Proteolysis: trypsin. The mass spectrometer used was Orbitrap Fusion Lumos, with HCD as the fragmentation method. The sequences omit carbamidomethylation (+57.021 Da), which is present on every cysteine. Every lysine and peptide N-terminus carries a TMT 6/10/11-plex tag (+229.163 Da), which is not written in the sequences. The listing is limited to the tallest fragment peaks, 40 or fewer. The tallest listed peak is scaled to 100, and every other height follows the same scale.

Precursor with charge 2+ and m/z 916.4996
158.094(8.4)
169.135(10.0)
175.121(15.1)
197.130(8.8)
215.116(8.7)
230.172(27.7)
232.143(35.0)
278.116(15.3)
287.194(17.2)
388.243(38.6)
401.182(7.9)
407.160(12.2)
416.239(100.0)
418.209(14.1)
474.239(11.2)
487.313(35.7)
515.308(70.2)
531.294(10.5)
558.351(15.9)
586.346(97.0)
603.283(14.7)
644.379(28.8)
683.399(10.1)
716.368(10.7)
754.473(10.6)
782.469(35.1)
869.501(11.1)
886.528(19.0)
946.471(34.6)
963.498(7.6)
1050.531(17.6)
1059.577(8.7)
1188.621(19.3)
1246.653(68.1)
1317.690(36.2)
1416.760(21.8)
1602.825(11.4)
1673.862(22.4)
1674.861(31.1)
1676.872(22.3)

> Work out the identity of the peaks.
m/z 175.121: y1 +R
m/z 232.143: y2 +G
m/z 418.209: y4 +GE
m/z 531.294: y5 +L
m/z 644.379: y6 +L
m/z 963.498: y8 +W[Trp->Kynurenin]E
m/z 1050.531: y9 +S
m/z 1246.653: y11 +PV
m/z 1317.690: y12 +A
m/z 1416.760: y13 +V
m/z 287.194: b1 +G
m/z 416.239: b2 +E
m/z 515.308: b3 +V
m/z 586.346: b4 +A
m/z 683.399: b5 +P
m/z 782.469: b6 +V
m/z 869.501: b7 +S
m/z 1059.577: b8 +W[Trp->Kynurenin]
m/z 1188.621: b9 +E
m/z 158.094: y1-NH3
m/z 215.116: y2-NH3
m/z 401.182: y4-NH3
m/z 946.471: y8-NH3
m/z 388.243: a2
m/z 487.313: a3
m/z 558.351: a4
m/z 754.473: a6
m/z 169.135: int. PV-CO
m/z 197.130: int. PV
m/z 278.116: int. SW[Trp->Kynurenin]
m/z 407.160: int. SW[Trp->Kynurenin]E
m/z 474.239: int. PVSW[Trp->Kynurenin]
m/z 603.283: int. PVSW[Trp->Kynurenin]E
m/z 716.368: int. PVSW[Trp->Kynurenin]EL
m/z 230.172: tag ion

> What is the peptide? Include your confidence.
1. GEVAPVSW[Trp->Kynurenin]ELLGEGR: 90%